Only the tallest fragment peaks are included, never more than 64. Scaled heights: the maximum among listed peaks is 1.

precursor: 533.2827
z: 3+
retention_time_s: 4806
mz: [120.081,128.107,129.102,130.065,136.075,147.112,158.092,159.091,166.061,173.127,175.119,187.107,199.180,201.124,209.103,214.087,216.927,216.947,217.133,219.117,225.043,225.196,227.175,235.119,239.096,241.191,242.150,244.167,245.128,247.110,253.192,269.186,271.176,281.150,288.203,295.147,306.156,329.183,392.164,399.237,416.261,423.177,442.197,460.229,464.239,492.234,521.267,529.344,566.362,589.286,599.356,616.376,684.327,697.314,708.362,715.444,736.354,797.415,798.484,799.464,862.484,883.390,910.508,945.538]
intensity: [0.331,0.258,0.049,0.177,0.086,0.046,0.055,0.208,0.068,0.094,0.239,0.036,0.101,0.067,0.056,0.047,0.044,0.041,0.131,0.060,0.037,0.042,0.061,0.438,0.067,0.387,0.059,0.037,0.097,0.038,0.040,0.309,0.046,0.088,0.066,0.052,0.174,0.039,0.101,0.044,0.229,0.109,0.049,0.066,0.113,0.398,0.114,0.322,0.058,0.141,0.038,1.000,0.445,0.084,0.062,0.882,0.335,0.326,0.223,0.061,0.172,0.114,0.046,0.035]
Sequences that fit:
* PHAWPFM[Oxidation]VSLQLR - 0.99
PTMs: oxidation on M7 | Matched intensity: 66% | Cleavages seen: 11 of 12 | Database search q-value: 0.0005 | Protein: Neutrophil elastase (ELANE, P08246) | Organism: Homo sapiens
Ion assignments: y1+ at 175.119; y2+ at 288.203; y3+ at 416.261; y4+ at 529.344; y5+ at 616.376; y6+ at 715.444; y7+ at 862.484; b2+ at 235.119; b3+ at 306.156; b4+ at 492.234; b5+ at 589.286; b5++ at 295.147; b6+ at 736.354; b7+ at 883.390; b7++ at 442.197; y1-NH3+ at 158.092; y2-NH3+ at 271.176; y3-NH3+ at 399.237; y7-CH4SO+ at 798.484; a4+ at 464.239; a6+ at 708.362; int. SL-CO at 173.127; int. VS at 187.107; int. SL at 201.124; int. HA at 209.103; int. PF-CO at 217.133; int. M[Oxidation]V-CO at 219.117; int. LQ at 242.150; int. PF at 245.128; int. M[Oxidation]V at 247.110; int. SLQ at 329.183; int. PFM[Oxidation] at 392.164; imm. F at 120.081; imm. W at 159.091

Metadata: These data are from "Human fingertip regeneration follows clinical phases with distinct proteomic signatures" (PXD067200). Sample from Homo sapiens. Sample conditions: material: wound fluid; clinical group: fingertip amputation wound; treatment: silicone finger cap. Proteins were subjected to digestion with trypsin. Acquired on Q Exactive HF.